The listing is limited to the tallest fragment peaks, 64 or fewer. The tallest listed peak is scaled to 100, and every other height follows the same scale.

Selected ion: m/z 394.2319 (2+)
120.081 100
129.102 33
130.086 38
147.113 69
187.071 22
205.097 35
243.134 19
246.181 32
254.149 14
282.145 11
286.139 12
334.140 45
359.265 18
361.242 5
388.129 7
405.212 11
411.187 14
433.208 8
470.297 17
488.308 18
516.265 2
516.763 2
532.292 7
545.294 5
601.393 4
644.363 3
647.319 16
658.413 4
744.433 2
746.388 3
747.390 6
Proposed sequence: EGLEIVK
ID confidence: 99%
Also possible: nothing close
PTMs: none
Elemental formula: C35H62N8O12
Theoretical neutral mass: 786.4487 Da
Precursor error: +0.7 ppm
Explained intensity: 52%
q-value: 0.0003
Protein: X-ray repair cross-complementing protein 5 (XRCC5, P13010)
Location: 203-209
Neutral mass: 786.449 Da
Fragment assignments:
ion	m/z
y1	147.113
y2	246.181
y3	359.265
y4	488.308
y5	601.393
y6	658.413
b2	187.071
y1-H2O	129.102
y1-NH3	130.086
y4-H2O	470.297
b3-H2O	282.145
b4-H2O	411.187
int(LE)	243.134

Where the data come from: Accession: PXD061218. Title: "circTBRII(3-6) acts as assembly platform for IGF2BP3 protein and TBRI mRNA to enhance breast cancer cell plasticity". Derived from Homo sapiens. Conditions of this sample: strain: MDA-MB-231; material: cell lysate; extract: RNA pull-down with biotinylated antisense probe, on-bead tryptic digest. The sample was digested using trypsin. Peptides were fragmented with HCD and the spectra were recorded on Orbitrap Exploris 480.